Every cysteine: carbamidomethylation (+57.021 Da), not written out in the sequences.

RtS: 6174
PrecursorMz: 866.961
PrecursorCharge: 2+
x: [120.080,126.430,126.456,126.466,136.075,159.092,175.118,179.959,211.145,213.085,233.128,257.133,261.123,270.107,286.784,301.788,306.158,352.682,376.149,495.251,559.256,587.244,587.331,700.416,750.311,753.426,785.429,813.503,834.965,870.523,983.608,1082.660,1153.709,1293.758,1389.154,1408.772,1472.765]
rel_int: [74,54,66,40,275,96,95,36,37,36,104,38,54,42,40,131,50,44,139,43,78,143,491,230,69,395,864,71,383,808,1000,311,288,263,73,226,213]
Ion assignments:
175.12 → y1
306.16 → y2
587.33 → y5
700.42 → y6
813.50 → y7
870.52 → y8
983.61 → y9
1153.71 → y11
785.43 → y15^2
261.12 → b2
376.15 → b3
750.31 → b7
753.43 → y15-CH4SO^2
587.24 → b6-CH4SO
233.13 → a2
211.15 → LP internal
213.09 → PN[Deamidated] internal
270.11 → PN[Deamidated]G internal
136.08 → Y immonium
Best hit: YPN[Deamidated]GM[Oxidation]AVLGLLPLAMR
Confidence: very strong, 99%
Theoretical neutral mass: 1731.9052 Da | Cleavages seen: 11 of 15 | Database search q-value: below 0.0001 | Neutral mass: 1731.907 Da | Order taken from the database: G4-M5, A6-V7, P12-A14

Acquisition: The specimen is from Sordaria macrospora. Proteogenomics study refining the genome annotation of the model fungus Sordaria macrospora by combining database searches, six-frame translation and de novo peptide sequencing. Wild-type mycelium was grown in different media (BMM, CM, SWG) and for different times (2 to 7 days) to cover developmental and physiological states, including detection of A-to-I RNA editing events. Conditions of this sample: strain: R19027 (wild type); genotype: wild type; genome: PRJNA391581; material: mycelium; time: 7 days; medium: BMM liquid medium; method: trypsin digestion, pH 8. Digest: trypsin.